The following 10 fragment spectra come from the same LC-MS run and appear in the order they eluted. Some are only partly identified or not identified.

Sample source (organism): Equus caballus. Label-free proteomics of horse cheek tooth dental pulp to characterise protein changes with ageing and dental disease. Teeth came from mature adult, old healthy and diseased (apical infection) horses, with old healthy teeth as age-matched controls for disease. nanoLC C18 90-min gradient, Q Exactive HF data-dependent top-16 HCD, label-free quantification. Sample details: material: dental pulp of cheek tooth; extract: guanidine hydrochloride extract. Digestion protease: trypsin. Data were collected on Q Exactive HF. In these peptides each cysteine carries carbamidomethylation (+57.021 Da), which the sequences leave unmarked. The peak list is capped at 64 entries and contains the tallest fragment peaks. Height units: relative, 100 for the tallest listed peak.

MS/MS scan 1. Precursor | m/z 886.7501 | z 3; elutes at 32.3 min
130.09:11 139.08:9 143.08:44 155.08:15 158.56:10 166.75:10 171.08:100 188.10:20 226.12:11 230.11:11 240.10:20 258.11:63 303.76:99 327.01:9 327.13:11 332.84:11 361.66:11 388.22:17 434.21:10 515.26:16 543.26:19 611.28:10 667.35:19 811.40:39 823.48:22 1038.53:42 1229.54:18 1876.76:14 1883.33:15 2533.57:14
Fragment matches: no ion series assigned
Possible identities: not identified

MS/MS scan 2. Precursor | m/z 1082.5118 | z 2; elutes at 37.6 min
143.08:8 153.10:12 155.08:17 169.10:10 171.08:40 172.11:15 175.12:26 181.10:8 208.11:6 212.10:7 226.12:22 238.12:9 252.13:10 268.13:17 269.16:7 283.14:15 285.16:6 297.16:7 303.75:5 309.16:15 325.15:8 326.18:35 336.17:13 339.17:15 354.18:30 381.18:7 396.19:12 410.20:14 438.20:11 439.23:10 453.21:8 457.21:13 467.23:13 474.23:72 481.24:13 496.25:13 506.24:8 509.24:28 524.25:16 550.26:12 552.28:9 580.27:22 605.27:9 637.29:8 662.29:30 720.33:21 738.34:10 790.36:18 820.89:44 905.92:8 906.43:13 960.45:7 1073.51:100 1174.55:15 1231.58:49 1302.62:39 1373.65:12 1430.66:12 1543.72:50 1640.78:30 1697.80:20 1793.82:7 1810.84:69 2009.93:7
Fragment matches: no ion series assigned
Possible identities: no confident match

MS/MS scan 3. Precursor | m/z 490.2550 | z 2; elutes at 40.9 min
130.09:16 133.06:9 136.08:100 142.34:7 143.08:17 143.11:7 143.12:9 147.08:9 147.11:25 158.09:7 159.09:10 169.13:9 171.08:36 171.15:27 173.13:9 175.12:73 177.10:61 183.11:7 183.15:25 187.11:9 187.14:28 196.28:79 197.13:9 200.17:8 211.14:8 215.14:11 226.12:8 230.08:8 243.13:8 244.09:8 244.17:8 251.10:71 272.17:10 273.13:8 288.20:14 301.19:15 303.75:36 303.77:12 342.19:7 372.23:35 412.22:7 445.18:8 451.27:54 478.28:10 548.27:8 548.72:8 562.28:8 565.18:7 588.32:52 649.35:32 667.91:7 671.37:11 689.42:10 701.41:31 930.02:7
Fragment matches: 175.12 -> y1, 288.20 -> y2, 451.27 -> y3, 588.32 -> y4, 701.41 -> y5, 158.09 -> y1-NH3, 251.10 -> a2, 136.08 -> Imm-Y
Possible identities:
1. DYLHYIR	85%
Mods: none
Mass error: +3.2 ppm
Backbone bonds with an ion: 5 of 6
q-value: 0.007

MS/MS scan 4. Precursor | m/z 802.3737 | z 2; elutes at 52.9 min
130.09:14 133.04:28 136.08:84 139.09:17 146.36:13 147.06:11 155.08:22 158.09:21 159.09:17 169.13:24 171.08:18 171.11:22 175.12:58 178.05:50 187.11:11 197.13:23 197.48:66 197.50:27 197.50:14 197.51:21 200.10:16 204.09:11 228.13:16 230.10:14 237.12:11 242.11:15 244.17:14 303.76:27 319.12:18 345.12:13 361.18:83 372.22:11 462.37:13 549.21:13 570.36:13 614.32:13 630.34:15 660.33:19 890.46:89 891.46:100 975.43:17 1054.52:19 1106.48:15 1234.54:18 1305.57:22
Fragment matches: no ion series assigned
Possible identities: no confident match

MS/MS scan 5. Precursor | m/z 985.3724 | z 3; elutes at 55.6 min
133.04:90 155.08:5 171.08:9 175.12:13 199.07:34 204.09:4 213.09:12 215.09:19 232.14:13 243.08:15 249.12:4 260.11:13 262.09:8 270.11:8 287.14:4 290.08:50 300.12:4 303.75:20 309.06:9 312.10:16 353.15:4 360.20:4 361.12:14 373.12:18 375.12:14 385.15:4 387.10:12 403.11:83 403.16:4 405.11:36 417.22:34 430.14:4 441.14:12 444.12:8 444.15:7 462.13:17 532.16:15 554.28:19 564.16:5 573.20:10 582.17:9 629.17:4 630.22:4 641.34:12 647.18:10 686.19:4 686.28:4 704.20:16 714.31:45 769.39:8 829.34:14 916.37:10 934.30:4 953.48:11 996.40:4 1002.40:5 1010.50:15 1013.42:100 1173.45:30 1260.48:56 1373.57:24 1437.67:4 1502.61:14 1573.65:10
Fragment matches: no ion series assigned
Possible identities: no confident match

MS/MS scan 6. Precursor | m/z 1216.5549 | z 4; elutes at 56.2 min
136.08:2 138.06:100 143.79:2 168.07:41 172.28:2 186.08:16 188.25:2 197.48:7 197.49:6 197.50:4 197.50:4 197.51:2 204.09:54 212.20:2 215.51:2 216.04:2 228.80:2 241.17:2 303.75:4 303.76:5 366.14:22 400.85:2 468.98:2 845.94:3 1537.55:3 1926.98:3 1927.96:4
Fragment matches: no ion series assigned
Possible identities: none found

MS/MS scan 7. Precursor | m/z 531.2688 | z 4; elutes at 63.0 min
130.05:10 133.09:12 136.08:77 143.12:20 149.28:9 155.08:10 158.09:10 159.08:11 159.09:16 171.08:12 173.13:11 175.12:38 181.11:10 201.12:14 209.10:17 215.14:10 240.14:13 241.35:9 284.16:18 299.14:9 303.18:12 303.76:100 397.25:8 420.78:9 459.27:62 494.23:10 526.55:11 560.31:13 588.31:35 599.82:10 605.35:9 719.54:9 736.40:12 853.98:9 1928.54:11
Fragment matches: no ion series assigned
Possible identities: no peptide assigned

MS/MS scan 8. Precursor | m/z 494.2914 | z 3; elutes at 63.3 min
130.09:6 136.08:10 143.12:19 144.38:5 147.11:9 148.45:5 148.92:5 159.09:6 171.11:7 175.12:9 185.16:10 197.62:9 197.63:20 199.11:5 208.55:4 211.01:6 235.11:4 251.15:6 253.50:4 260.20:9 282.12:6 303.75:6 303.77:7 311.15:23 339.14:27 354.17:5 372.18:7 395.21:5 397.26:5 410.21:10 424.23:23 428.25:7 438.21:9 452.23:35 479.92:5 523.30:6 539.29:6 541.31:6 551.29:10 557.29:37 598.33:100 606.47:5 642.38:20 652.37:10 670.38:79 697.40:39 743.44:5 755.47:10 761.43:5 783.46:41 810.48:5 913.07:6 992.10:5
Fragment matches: 147.11 -> y1, 260.20 -> y2, 397.26 -> y3, 541.31 -> y5, 598.33 -> y6, 697.40 -> y7, 810.48 -> y8, 428.25 -> b4, 557.29 -> b5, 670.38 -> b6, 783.46 -> b7, 130.09 -> y1-NH3, 523.30 -> y5-H2O, 539.29 -> b5-H2O, 652.37 -> b6-H2O, 642.38 -> a6, 755.47 -> a7, 143.12 -> GL-CO internal, 171.11 -> GL internal, 251.15 -> HL internal, 282.12 -> GSH internal, 339.14 -> GGSH internal, 354.17 -> LEE-H2O internal, 372.18 -> LEE internal, 395.21 -> GSHL internal
Possible identities:
1. KGLEELLVGGSHLK isolated at M+1	90%
Mods: none
Backbone bonds with an ion: 9 of 13

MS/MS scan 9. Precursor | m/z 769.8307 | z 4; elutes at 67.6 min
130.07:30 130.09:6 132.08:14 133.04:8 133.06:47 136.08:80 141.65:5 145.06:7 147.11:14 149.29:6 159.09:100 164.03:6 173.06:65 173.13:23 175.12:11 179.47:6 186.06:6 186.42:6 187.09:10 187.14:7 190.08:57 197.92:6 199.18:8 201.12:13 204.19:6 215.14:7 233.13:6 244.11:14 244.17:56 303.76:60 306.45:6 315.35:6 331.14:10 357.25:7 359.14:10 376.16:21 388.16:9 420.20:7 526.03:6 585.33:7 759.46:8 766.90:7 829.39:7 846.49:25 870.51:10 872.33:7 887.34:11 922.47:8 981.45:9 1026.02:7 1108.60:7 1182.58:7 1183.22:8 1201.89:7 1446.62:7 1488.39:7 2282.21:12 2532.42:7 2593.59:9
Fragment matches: no ion series assigned
Possible identities: no reliable match

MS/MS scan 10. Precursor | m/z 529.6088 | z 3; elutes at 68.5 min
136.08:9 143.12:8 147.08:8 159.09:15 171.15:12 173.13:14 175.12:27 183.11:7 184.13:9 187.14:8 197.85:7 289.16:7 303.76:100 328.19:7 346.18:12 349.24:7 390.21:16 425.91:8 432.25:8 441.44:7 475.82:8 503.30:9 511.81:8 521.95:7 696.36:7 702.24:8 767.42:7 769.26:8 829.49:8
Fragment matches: no ion series assigned
Possible identities: unknown